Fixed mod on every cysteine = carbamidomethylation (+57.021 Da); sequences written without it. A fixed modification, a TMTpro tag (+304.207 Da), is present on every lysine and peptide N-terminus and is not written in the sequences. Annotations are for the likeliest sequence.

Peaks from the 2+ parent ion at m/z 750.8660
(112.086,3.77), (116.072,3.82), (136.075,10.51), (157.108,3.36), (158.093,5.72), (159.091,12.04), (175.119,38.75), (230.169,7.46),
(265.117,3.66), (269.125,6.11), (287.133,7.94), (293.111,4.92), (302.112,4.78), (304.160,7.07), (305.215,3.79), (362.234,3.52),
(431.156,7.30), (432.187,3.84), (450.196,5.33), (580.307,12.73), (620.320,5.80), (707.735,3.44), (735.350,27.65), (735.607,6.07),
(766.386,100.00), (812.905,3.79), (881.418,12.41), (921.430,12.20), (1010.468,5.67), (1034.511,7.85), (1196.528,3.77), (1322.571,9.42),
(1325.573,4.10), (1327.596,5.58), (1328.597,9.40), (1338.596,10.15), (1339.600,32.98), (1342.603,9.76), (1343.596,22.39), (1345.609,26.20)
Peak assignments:
* 175.119 = y1
* 304.160 = y2
* 580.307 = y4
* 766.386 = y5
* 881.418 = y6
* 1010.468 = y7
* 362.234 = b1
* 620.320 = b3
* 735.350 = b4
* 921.430 = b5
* 1034.511 = b6
* 157.108 = y1-H2O
* 158.093 = y1-NH3
* 287.133 = y2-NH3
* 450.196 = y3-NH3
* 265.117 = int. YE-CO
* 293.111 = int. YE
* 302.112 = int. DW
* 431.156 = int. EDW
* 112.086 = immonium R-NH3
* 136.075 = immonium Y
* 159.091 = immonium W
* 305.215 = whole tag
Likeliest peptide: GEEDWLYER, high, 99%
Formula: C61[13C]7H98N14[15N]2O22
Precursor mass error: -2.8 ppm
From protein: Pyridoxine-5'-phosphate oxidase (PNPO, Q9NVS9)
Organism: Homo sapiens
Residues the ladder does not order: none

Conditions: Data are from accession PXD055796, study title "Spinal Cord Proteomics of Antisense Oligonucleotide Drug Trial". Source organism: Homo sapiens. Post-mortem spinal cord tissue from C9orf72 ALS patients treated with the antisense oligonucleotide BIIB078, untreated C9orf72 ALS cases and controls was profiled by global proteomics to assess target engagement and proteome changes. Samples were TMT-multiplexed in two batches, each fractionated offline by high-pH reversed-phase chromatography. Experimental condition: run type: fraction series; material: spinal cord tissue; extract: high-pH reversed-phase peptide fraction; fraction: 28. Digestion of the proteins employed trypsin. Setup: Orbitrap Astral, HCD.